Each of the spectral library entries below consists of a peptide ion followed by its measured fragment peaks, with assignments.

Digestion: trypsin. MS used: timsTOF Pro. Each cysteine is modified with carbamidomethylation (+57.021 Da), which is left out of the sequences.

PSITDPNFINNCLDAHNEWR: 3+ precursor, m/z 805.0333
280.167 16 b3-H2O
298.169 22 b3
345.183 10
400.214 10
436.703 10
490.245 14 y3
496.239 19 b5-H2O
514.245 80 b5
604.273 23 y4
636.862 10
652.524 10
670.777 16
676.335 10
715.308 15
715.800 21
725.335 11 b7
744.330 12
755.841 11
762.826 10 y12-NH3++
790.359 11
799.685 24
812.366 35 y6
813.381 13
872.403 31 b8
927.391 24 y7
928.409 15
942.919 11
950.424 100 y15++
1007.941 19 y16++
1028.453 12
1040.478 13 y8
1058.449 23 y17++
1059.469 34
1063.476 10
1105.987 9 y18-H2O++
1106.987 11
1115.504 26
1116.025 10
1158.521 11 y19++
1159.021 21 y19++ isotope
ID confidence: almost certain, 99%

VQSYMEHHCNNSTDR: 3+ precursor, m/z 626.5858
228.131 4 b2
315.162 4 b3
382.139 5 internal-SYM
507.213 6
521.205 4
526.122 4
551.536 6
555.209 5
562.711 4
570.414 7
570.728 19 y9++
570.864 5
571.225 20 y9++ isotope
587.888 12
588.891 20
592.256 6 y5
594.233 5
602.705 5
614.908 11
615.246 16
618.725 6
621.247 7
628.305 6
635.251 8 y10++
677.181 5
700.763 15 b11++
782.300 22 y12++
786.292 7 b13-NH3++
816.818 13 y13-H2O++
825.811 50 y13++
826.318 100
826.877 4
866.335 16 y7
868.334 6
872.826 5
881.330 16 y14-NH3++
889.852 10 y14++
1003.389 15 y8
1020.462 4
1269.487 5 y10
ID confidence: almost certain, 99%